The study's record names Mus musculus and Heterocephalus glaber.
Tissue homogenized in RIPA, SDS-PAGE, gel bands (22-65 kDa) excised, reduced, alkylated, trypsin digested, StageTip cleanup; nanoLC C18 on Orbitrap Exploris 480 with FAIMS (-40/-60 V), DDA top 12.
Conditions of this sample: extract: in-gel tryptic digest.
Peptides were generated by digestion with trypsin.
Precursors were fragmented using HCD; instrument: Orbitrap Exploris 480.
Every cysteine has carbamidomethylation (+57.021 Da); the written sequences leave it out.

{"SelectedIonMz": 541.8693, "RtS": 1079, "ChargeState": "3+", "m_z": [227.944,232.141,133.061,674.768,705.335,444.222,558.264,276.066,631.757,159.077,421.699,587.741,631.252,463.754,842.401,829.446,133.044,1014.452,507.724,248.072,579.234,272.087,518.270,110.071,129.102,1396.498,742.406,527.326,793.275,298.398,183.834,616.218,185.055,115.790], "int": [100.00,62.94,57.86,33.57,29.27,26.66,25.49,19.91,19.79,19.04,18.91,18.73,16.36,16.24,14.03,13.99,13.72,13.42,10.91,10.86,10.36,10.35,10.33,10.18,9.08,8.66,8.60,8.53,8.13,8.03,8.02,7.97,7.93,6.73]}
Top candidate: DCSSCGDHFNPDGR
Confidence in the match: 99%
PTMs: only the fixed ones
Monoisotopic mass: 1622.5838 Da
Mass error: +1.4 ppm
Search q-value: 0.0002
From protein: Copper chaperone for superoxide dismutase (CCS, G5BWZ0)
Measured neutral mass: 1622.586 Da
Residues whose order the peaks leave open: D1-C2, G6-D7, P11-D12, G13-R14
Fragment annotation: 232.14 is y2+, 674.77 is y12++, 705.34 is y6+, 444.22 is y4+, 558.26 is y5+, 276.07 is b2+, 631.76 is y11++ isotope, 421.70 is y7++, 587.74 is y10++, 631.25 is y11++, 842.40 is y7+, 133.04 is Imm-C(cam), 1014.45 is y9+, 507.72 is y9++, 248.07 is a2+, 579.23 is y10-NH3++, 110.07 is Imm-H